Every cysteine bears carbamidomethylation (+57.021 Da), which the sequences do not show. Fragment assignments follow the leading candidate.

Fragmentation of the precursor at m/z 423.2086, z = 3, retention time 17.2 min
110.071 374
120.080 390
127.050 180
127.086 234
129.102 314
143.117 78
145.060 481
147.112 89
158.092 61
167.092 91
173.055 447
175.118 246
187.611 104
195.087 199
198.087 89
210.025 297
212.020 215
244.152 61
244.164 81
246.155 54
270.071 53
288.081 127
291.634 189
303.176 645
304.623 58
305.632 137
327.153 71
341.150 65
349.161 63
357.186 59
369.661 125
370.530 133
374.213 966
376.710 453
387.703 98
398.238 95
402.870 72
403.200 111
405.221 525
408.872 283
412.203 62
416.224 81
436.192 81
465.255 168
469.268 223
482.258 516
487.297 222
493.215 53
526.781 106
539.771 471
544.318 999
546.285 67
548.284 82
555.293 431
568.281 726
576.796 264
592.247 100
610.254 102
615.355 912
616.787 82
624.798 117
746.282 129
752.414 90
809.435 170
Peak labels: 110.071 -> H immonium, 145.060 -> int. GD-CO, 158.092 -> y_1-NH3, 167.092 -> int. GH-CO, 173.055 -> int. GD, 175.118 -> y_1, 187.611 -> y_4++, 195.087 -> int. GH, 244.152 -> y_5++, 246.155 -> y_2, 303.176 -> y_3, 357.186 -> y_4-NH3, 370.530 -> y_12+++, 374.213 -> y_4, 376.710 -> y_8++, 405.221 -> y_9++, 469.268 -> y_10++, 487.297 -> y_5, 526.781 -> y_11++, 544.318 -> y_6, 546.285 -> y_12-H2O++, 555.293 -> y_12++, 615.355 -> y_7, 752.414 -> y_8, 809.435 -> y_9
What it could be:
  (+43.01)-N(+0.98)GDKGHAGLAGAR: high
Theoretical neutral mass: 1266.6065 Da | Error: -2.0 ppm | Intensity explained: 55% | Backbone bonds with an ion: 12 of 12 | Organism: Homo sapiens | Neutral mass: 1266.604 Da

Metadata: The sample analysed here came from Homo sapiens. Conditions of this sample: clinical group: histologically normal; time: adult; material: lung; extract: SDS-PAGE gel protein fractionation; method: gel fractionation, LTQ Orbitrap Velos; fraction: 02. The peptides result from digestion with trypsin. Acquired with HCD fragmentation.